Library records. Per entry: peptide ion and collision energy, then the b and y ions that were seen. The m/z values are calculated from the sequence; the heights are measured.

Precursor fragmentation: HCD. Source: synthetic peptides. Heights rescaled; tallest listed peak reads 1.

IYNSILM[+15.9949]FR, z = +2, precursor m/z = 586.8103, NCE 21
175.119=0.04 [y1],277.155=0.59 [b2]
322.187=0.09 [y2],391.198=0.20 [b3]
448.737=0.14 [y7²⁺],469.223=0.17 [y3]
478.230=0.15 [b4],530.268=0.18 [y8²⁺]
582.307=0.83 [y4],591.314=0.15 [b5]
695.391=0.22 [y5],704.398=0.03 [b6]
782.423=0.33 [y6],851.433=0.02 [b7]
896.466=1.00 [y7],1059.529=0.14 [y8]

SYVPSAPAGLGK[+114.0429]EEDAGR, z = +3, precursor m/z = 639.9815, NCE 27
251.103=0.44 [b2],303.178=0.04 [y3]
350.171=0.09 [b3],418.204=0.02 [y4]
488.228=0.03 [y8²⁺],547.247=0.02 [y5]
573.281=0.01 [y10²⁺],608.799=0.01 [y11²⁺]
657.326=0.34 [y12²⁺],676.290=0.05 [y6]
692.844=0.12 [y13²⁺],736.360=0.06 [y14²⁺]
784.887=1.00 [y15²⁺],834.421=0.08 [y16²⁺]
918.428=0.01 [y7],975.449=0.08 [y8]
1088.533=0.01 [y9],1145.555=0.04 [y10]
1216.592=0.02 [y11],1313.644=0.07 [y12]

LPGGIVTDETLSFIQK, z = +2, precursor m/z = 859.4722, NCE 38
147.113=0.13 [y1],211.144=0.11 [b2]
268.166=0.04 [b3],275.171=0.22 [y2]
325.187=1.00 [b4],388.255=0.19 [y3]
438.271=0.15 [b5],535.324=0.16 [y4]
537.340=0.06 [b6],622.356=0.20 [y5]
638.387=0.01 [b7],735.440=0.07 [y6]
753.414=0.03 [b8],754.404=0.01 [y14²⁺]
802.930=0.02 [y15²⁺],836.488=0.06 [y7]
882.457=0.04 [b9],965.530=0.11 [y8]
983.504=0.05 [b10],1080.557=0.06 [y9]
1096.589=0.01 [b11],1181.605=0.15 [y10]
1280.673=0.10 [y11],1393.757=0.01 [y12]
1450.779=0.01 [y13],1507.800=0.03 [y14]

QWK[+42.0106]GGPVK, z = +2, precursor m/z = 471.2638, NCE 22
147.113=0.33 [y1],246.181=0.03 [y2]
314.195=0.14 [y6²⁺],315.145=0.12 [b2]
343.234=0.08 [y3],400.255=0.12 [y4]
407.235=0.06 [y7²⁺],457.277=1.00 [y5]
485.251=0.02 [b3],627.382=0.35 [y6]
795.415=0.05 [b7],813.462=0.05 [y7]

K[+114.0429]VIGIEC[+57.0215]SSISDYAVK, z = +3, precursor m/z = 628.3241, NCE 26
147.113=0.12 [y1],246.181=0.06 [y2]
313.205=0.01 [b5²⁺],317.218=0.05 [y3]
342.214=0.10 [b2],377.727=0.09 [b6²⁺]
398.216=0.04 [y7²⁺],441.732=0.02 [y8²⁺]
455.298=0.13 [b3],457.742=0.05 [b7²⁺]
480.282=0.10 [y4],485.248=0.02 [y9²⁺]
501.258=0.02 [b8²⁺],512.319=0.13 [b4]
544.774=0.04 [b9²⁺],565.263=0.10 [y10²⁺]
595.309=0.14 [y5],625.403=0.43 [b5]
644.832=0.02 [b11²⁺],682.341=1.00 [y6]
754.446=0.39 [b6],795.425=0.37 [y7]
882.457=0.35 [y8],914.476=0.09 [b7]
969.489=0.33 [y9],1001.508=0.04 [b8]
1088.541=0.08 [b9],1129.519=0.09 [y10]

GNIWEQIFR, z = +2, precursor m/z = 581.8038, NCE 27
172.072=0.43 [b2],175.119=0.07 [y1]
285.156=0.21 [b3],322.187=0.14 [y2]
435.271=0.09 [y3],439.730=0.08 [y6²⁺]
471.235=0.07 [b4],496.272=0.12 [y7²⁺]
563.330=0.24 [y4],600.278=0.03 [b5]
692.373=0.68 [y5],728.336=0.01 [b6]
841.420=0.02 [b7],878.452=1.00 [y6]
991.536=0.10 [y7]

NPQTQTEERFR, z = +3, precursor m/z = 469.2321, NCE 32
175.119=0.05 [y1],212.103=0.03 [b2]
239.648=0.04 [y3²⁺],304.169=0.23 [y4²⁺]
322.187=0.03 [y2],340.162=0.02 [b3]
368.690=0.06 [y5²⁺],419.214=0.33 [y6²⁺]
478.288=0.02 [y3],483.244=0.26 [y7²⁺]
533.767=1.00 [y8²⁺],597.797=0.54 [y9²⁺]
607.331=0.02 [y4],646.323=0.19 [y10²⁺]
837.421=0.01 [y6]

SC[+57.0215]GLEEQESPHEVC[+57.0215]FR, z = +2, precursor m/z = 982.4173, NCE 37
175.119=0.20 [y1],248.070=0.35 [b2]
305.091=0.95 [b3],322.187=0.10 [y2]
418.175=0.13 [b4],482.218=0.43 [y3]
547.218=0.06 [b5],581.286=0.52 [y4]
676.261=0.04 [b6],710.329=0.31 [y5]
830.375=0.07 [y13²⁺],847.388=0.17 [y6]
933.362=0.03 [b8],944.441=1.00 [y7]
1031.473=0.66 [y8],1160.515=0.34 [y9]
1288.574=0.29 [y10],1383.548=0.03 [b12]
1417.616=0.21 [y11],1546.659=0.16 [y12]
1716.765=0.06 [y14]

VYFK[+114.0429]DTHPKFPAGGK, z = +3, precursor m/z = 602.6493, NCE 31
147.113=0.06 [y1],204.134=0.05 [y2]
261.156=0.08 [y3],263.139=0.21 [b2]
332.193=0.03 [y4],401.235=0.14 [y8²⁺]
410.207=0.01 [b3],429.246=0.27 [y5]
469.764=0.04 [y9²⁺],520.288=0.09 [y10²⁺]
576.314=0.13 [y6],577.801=0.14 [y11²⁺]
698.870=0.39 [y12²⁺],704.409=0.04 [y7]
767.372=0.03 [b5],772.404=1.00 [y13²⁺]
773.396=0.35 [b12²⁺],801.462=0.41 [y8]
801.907=0.04 [b13²⁺],853.936=0.37 [y14²⁺]
938.521=0.04 [y9],1005.479=0.03 [b7]
1039.568=0.08 [y10],1154.595=0.07 [y11]

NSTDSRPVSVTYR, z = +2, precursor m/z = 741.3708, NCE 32
175.119=0.16 [y1],202.082=0.05 [b2]
338.182=0.02 [y2],411.229=0.02 [y7²⁺]
439.230=0.03 [y3],489.280=0.02 [y8²⁺]
532.796=1.00 [y9²⁺],538.298=0.02 [y4]
590.309=0.02 [y10²⁺],625.330=0.05 [y5]
640.833=0.02 [y11²⁺],661.290=0.08 [b6]
684.349=0.02 [y12²⁺],821.452=0.35 [y7]
857.411=0.02 [b8],944.443=0.02 [b9]
1043.512=0.04 [b10],1144.559=0.04 [b11]
1307.623=0.05 [b12]

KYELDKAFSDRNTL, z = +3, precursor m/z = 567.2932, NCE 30
132.102=0.16 [y1],233.150=0.04 [y2]
292.166=0.07 [b2],353.180=0.02 [y6²⁺]
389.211=0.02 [b6²⁺],421.208=0.06 [b3]
424.729=0.15 [b7²⁺],426.714=0.04 [y7²⁺]
462.233=0.02 [y8²⁺],498.263=0.06 [b8²⁺]
503.294=0.11 [y4],526.280=0.14 [y9²⁺]
534.292=0.05 [b4],583.794=0.09 [y10²⁺]
599.293=0.01 [b10²⁺],618.321=0.15 [y5]
640.336=0.19 [y11²⁺],649.319=0.20 [b5]
677.344=0.02 [b11²⁺],704.857=0.44 [y12²⁺]
705.353=1.00 [y6],734.365=0.03 [b12²⁺]
777.414=0.18 [b6],784.889=0.04 [b13²⁺]
786.389=0.88 [y13²⁺],848.451=0.06 [b7]
852.421=0.64 [y7],923.458=0.33 [y8]
1051.553=0.05 [y9],1166.580=0.05 [y10]
1279.664=0.02 [y11]

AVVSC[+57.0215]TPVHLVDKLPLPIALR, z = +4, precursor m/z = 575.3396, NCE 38
171.113=0.42 [b2],175.119=0.11 [y1]
270.181=0.04 [b3],285.192=0.16 [y5²⁺]
288.203=0.01 [y2],359.240=0.07 [y3]
390.261=0.03 [y7²⁺],472.324=0.06 [y4]
569.377=0.86 [y5],682.461=0.09 [y6]
742.969=0.06 [y13²⁺],779.514=1.00 [y7]
841.030=0.07 [y15²⁺],891.554=0.04 [y16²⁺]
892.598=0.09 [y8],971.569=0.02 [y17²⁺]
1015.085=0.03 [y18²⁺],1020.693=0.06 [y9]
1135.720=0.07 [y10],1234.788=0.08 [y11]
1347.872=0.04 [y12],1484.931=0.01 [y13]

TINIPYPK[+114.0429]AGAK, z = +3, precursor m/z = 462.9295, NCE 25
147.113=0.03 [y1],215.139=0.18 [b2]
275.171=0.04 [y3],329.182=0.24 [b3]
343.203=0.51 [y6²⁺],346.208=0.10 [y4]
424.735=0.03 [y7²⁺],442.266=0.23 [b4]
473.261=0.98 [y8²⁺],529.803=0.07 [y9²⁺]
539.319=0.26 [b5],586.825=0.04 [y10²⁺]
588.346=0.09 [y5],643.367=0.01 [y11²⁺]
685.399=1.00 [y6],702.382=0.04 [b6]
848.462=0.05 [y7],945.515=0.53 [y8]

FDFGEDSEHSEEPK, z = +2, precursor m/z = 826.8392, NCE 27
147.113=0.02 [y1],244.166=0.53 [y2]
263.103=0.23 [b2],373.208=0.05 [y3]
410.171=0.05 [b3],467.193=0.03 [b4]
502.251=0.04 [y4],529.225=0.03 [y9²⁺]
589.283=0.16 [y5],593.747=0.05 [y10²⁺]
596.235=0.05 [b5],622.257=0.20 [y11²⁺]
695.792=1.00 [y12²⁺],711.262=0.05 [b6]
726.342=0.15 [y6],753.305=0.20 [y13²⁺]
855.384=0.06 [y7],927.337=0.02 [b8]
942.416=0.16 [y8],1057.443=0.22 [y9]
1064.396=0.07 [b9],1151.428=0.02 [b10]
1186.486=0.09 [y10],1243.507=0.23 [y11]
1280.470=0.06 [b11],1390.576=0.09 [y12]
1409.513=0.25 [b12],1505.603=0.02 [y13]
1506.566=0.01 [b13]